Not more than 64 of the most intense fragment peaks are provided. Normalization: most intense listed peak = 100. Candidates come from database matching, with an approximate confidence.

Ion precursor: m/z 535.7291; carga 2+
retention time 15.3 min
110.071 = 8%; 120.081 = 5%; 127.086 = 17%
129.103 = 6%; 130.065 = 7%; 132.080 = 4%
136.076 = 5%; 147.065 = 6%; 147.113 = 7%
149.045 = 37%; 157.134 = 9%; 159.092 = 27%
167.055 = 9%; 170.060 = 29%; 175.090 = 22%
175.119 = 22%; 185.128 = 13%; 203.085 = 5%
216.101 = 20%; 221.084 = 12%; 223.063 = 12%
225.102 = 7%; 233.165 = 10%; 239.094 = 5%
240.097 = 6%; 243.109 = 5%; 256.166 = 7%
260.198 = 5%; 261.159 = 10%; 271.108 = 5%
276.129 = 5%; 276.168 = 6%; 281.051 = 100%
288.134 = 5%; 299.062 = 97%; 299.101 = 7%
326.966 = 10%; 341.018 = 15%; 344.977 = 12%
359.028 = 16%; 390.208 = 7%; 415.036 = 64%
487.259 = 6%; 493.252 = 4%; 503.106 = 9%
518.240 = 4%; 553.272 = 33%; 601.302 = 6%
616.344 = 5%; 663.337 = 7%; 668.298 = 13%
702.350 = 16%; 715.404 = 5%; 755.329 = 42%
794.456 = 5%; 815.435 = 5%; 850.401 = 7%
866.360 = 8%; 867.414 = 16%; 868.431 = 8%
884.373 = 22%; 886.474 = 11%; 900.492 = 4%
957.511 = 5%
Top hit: WESN[+0.9840]YNTR, 99%
Mods: deamidation on N4; Monoisotopic mass: 1069.4465 Da; Matched intensity: 20%; Bond coverage: 7 of 7; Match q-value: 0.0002; Observed mass: 1069.444 Da; Order taken from the database: none
Peak assignments: 175.119 y1, 276.168 y2, 390.208 y3, 553.272 y4, 668.298 y5, 755.329 y6, 884.373 y7, 866.360 y7-H2O, 288.134 a2, 136.076 Y immonium, 159.092 W immonium

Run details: Taxon: Bos taurus. Proteins were subjected to digestion with trypsin. Fragmentation was carried out by HCD, with Q Exactive HF as the instrument.